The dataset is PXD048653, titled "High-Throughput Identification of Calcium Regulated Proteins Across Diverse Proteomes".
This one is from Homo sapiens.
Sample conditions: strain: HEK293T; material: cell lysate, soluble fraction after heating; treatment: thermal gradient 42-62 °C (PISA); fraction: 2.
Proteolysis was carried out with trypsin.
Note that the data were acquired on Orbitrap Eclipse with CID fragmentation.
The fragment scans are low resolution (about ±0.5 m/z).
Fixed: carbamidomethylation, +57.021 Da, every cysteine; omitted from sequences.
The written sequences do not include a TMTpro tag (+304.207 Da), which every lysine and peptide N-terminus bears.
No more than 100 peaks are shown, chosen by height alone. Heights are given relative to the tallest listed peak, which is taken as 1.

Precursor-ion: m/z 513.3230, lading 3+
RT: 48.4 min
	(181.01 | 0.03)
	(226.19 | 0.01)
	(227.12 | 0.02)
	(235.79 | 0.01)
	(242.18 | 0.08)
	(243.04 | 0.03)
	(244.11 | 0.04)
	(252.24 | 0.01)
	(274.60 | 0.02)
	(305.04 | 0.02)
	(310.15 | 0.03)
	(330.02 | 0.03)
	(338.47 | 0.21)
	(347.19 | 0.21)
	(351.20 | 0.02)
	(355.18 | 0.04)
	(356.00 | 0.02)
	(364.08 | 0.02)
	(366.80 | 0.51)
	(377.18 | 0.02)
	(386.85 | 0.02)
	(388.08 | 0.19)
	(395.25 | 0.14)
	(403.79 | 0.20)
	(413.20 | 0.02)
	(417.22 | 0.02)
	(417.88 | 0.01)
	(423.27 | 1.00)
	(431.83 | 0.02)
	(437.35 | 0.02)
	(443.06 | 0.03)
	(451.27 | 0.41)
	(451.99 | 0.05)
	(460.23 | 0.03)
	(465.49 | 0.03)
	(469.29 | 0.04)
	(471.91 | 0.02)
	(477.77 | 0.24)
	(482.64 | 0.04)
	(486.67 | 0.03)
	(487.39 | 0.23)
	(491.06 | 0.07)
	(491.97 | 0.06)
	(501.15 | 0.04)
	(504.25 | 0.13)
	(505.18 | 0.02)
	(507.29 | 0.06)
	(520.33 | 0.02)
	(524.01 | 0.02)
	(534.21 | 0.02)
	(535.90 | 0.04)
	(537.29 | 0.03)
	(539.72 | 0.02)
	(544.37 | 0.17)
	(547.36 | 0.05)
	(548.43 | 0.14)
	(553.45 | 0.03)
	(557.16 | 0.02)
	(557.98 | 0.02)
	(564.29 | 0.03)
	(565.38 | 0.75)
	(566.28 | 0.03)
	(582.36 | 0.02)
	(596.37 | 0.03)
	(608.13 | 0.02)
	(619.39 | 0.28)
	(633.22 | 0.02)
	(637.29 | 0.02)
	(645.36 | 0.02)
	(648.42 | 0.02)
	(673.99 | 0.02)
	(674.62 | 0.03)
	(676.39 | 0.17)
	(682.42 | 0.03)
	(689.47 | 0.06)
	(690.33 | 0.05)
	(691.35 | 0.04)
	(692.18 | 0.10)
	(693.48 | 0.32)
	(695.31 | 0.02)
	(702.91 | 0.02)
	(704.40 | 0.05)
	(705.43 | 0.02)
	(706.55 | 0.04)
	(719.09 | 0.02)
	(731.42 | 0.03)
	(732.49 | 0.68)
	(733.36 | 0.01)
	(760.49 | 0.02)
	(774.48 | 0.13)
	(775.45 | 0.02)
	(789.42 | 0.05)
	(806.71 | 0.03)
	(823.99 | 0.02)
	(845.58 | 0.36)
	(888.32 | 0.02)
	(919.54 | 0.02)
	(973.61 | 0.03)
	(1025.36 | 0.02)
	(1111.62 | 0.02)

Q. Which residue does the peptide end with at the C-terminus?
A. K = lysine.

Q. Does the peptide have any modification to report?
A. No modifications to list.

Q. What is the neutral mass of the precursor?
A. The neutral mass is 1536.947 Da, from (m/z − 1.00728) × 3.

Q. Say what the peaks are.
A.
451.27: y1 +K
565.38: y2 +N
693.48: y3 +Q
347.19: y3²⁺
403.79: y4²⁺ +L
919.54: y5 +L
520.33: b2 +SQ
619.39: b3 +V
732.49: b4 +L
366.80: b4²⁺
845.58: b5 +L
423.27: b5²⁺
973.61: b6 +Q
487.39: b6²⁺
544.37: b7²⁺ +N
547.36: y2-H2O
548.43: y2-NH3
676.39: y3-NH3
566.28: y2 M+1
733.36: b4 M+1

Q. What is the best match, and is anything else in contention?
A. SQVLLQNK
Match confidence: 99%
Close rivals: -

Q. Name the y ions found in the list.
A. y1, y2, y3, y4 and y5.

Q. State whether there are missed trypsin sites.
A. The peptide contains none.